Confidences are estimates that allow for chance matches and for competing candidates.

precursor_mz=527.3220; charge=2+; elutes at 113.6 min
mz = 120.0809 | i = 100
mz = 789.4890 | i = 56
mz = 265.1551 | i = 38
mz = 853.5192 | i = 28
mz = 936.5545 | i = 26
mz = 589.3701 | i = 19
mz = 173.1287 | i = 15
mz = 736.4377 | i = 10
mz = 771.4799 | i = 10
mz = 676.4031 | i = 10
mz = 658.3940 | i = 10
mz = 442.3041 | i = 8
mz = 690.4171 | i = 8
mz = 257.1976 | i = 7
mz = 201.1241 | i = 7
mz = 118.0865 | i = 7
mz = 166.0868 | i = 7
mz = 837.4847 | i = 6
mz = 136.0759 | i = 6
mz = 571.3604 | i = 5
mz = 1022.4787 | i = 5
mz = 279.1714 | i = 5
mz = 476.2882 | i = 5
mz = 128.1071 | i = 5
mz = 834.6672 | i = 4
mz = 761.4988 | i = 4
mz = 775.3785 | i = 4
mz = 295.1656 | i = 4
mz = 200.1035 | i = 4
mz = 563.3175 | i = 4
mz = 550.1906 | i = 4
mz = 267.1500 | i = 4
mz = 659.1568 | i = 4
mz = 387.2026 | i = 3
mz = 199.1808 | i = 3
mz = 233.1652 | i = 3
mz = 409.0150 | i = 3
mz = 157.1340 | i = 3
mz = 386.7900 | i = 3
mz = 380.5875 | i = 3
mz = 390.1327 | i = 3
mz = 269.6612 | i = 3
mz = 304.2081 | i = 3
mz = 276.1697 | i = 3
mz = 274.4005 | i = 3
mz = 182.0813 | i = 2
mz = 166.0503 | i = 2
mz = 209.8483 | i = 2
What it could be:
1. VTFKSILFV [almost certain]
Mods: none | Chemical formula: C53H84N10O12 | Precursor error: +2.3 ppm | Bonds covered: 6 of 8 | Observed mass: 1052.629 Da | Stretches of unproven order: V1-T2, F3-K4
Interpreted peaks: 120.0809: imm. F | 789.4890: b7 | 265.1551: y2 | 853.5192: y7 | 936.5545: b8 | 173.1287: a2 | 771.4799: b7-H2O | 676.4031: b6 | 658.3940: b6-H2O | 442.3041: int. KSIL | 201.1241: b2 | 118.0865: y1 | 476.2882: b4 | 563.3175: b5 | 276.1697: int. FK

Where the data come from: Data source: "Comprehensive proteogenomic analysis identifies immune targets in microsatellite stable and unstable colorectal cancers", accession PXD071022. Sample source (organism): Homo sapiens. The workflow contained no protease digestion step. Instrument | Orbitrap Ascend.